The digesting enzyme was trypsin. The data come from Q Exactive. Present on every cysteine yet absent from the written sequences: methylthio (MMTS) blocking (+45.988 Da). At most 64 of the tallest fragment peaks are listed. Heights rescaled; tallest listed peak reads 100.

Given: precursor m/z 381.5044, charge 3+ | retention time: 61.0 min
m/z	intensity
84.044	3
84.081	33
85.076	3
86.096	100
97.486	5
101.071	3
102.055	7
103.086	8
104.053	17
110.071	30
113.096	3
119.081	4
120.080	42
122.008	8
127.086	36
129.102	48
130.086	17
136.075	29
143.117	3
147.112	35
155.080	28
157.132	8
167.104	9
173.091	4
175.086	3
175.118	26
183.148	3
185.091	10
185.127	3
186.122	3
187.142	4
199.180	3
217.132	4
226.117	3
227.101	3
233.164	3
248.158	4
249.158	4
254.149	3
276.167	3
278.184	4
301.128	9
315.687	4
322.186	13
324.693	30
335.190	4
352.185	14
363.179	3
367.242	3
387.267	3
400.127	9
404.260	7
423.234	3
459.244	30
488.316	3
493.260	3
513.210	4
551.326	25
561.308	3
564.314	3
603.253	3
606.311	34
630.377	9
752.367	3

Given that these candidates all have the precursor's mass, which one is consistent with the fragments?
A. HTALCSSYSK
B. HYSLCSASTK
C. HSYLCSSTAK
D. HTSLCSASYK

The answer is HYSLCSASTK, option B. How many b and y ions does each candidate match? 2 for A, 5 for B, 2 for C and 1 for D.

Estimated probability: 0.95
Fragment assignments:
147.112 → y1
248.158 → y2
335.190 → y3
493.260 → y5
301.128 → b2
129.102 → y1-H2O
130.086 → y1-NH3
84.081 → immonium K-NH3
86.096 → immonium L/I
110.071 → immonium H
136.075 → immonium Y